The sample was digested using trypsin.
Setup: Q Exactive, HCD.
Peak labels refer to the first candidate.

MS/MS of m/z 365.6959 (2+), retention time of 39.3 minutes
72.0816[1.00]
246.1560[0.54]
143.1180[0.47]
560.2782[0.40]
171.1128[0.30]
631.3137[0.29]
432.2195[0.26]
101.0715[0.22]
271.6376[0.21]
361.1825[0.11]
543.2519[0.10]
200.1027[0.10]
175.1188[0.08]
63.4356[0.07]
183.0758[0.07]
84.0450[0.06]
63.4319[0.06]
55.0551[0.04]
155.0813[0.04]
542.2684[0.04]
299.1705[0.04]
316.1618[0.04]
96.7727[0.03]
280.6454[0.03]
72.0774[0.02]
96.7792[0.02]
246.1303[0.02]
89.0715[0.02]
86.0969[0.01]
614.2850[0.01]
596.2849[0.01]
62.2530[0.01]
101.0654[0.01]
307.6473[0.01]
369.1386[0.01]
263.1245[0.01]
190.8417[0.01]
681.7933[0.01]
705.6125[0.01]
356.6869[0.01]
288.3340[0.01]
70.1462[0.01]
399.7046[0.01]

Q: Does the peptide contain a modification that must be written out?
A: No reportable modification.

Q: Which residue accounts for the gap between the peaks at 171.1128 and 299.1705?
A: It works out to 128.0577, which fits glutamine (Q) (residue mass 128.0586).

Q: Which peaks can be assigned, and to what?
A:
- 175.1188: y(1)+ +R
- 246.1560: y(2)+ +A
- 361.1825: y(3)+ +D
- 432.2195: y(4)+ +A
- 560.2782: y(5)+ +Q
- 280.6454: y(5)++
- 631.3137: y(6)+ +A
- 316.1618: y(6)++
- 171.1128: b(2)+ +VA
- 299.1705: b(3)+ +Q
- 542.2684: y(5)-H2O+
- 543.2519: y(5)-NH3+
- 271.6376: y(5)-H2O++
- 614.2850: y(6)-NH3+
- 307.6473: y(6)-NH3++
- 143.1180: a(2)+
- 356.6869: precursor-H2O++
- 200.1027: internal AQ
- 72.0816: V immonium
- 84.0450: Q-NH3 immonium
- 101.0715: Q immonium

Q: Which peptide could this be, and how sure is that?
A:
1) VAQADAR - 99%

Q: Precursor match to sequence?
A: The error is +0.4 ppm, given a calculated m/z of 365.6958.

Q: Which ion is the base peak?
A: The signal at m/z 72.0816 is annotated V immonium: the immonium ion of valine.